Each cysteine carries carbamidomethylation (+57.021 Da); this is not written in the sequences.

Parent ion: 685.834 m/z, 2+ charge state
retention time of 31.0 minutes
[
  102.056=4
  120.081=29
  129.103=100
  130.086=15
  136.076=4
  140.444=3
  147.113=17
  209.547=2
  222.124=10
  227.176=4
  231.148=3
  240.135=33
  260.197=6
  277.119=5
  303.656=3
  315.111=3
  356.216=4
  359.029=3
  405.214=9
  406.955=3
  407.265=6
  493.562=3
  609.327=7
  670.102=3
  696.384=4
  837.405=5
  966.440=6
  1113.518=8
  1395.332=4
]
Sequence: EKFENNSDFIK
Estimated probability: 99%
Molecular formula: C61H91N15O21; Calculated mass: 1369.6514 Da; Matched intensity: 82%; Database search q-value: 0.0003
What each peak is: 102.056 is a1; 120.081 is immonium F; 129.103 is y1-H2O; 130.086 is y1-NH3; 147.113 is y1; 240.135 is b2-H2O; 260.197 is y2; 277.119 is internal FE; 405.214 is b3; 407.265 is y3; 609.327 is y5; 837.405 is y7; 966.440 is y8; 1113.518 is y9

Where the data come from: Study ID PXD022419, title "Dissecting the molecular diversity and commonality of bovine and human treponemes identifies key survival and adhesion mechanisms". Sample details: organism: Treponema pedis; material: cell pellet. Protease used: trypsin. Instrument of acquisition: Q Exactive.